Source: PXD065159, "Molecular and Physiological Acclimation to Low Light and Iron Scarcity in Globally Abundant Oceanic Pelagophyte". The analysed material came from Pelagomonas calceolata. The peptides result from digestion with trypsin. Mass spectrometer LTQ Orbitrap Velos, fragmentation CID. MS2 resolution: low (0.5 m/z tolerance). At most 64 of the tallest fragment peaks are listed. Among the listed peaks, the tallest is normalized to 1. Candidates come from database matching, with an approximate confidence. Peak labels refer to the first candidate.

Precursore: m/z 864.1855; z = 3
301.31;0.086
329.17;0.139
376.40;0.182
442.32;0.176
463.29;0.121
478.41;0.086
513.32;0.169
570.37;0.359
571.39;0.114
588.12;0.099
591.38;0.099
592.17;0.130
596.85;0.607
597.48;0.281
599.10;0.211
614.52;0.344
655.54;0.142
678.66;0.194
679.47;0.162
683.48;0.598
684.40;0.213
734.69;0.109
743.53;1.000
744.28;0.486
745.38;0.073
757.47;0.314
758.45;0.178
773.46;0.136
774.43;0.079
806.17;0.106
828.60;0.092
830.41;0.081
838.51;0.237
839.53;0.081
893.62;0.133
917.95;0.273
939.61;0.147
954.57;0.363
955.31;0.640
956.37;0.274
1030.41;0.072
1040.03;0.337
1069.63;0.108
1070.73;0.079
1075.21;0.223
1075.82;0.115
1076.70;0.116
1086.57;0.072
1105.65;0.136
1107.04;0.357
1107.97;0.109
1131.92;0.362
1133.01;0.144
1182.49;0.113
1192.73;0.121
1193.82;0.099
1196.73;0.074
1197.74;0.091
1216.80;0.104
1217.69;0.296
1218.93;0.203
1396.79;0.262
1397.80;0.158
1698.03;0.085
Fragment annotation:
757.47	y6
614.52	y8++
743.53	y10++
1698.03	y12
954.57	y14++
1040.03	y16++
1075.21	y17++
1131.92	y18++
329.17	b1
442.32	b2
513.32	b3
570.37	b4
683.48	b5
893.62	b7
1105.65	b9
917.95	b13++
1030.41	b15++
1086.57	b16++
734.69	y10-H2O++
1216.80	b10-H2O
301.31	a1
655.54	a5
571.39	b4 isotope
684.40	b5 isotope
758.45	y6 isotope
Ranking:
1. [+229.1629]-VLAGLPLPDEEK[+229.1629]LPQLFPR (confident)
Modifications: a TMT 6/10/11-plex tag on the N-terminus and a TMT 6/10/11-plex tag on K12
Formula: C116[13C]8H202N26[15N]2O31
Monoisotopic mass: 2589.5300 Da
Precursor error: +1.8 ppm
Cleavages seen: 11 of 18
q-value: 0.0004
Observed mass: 2589.535 Da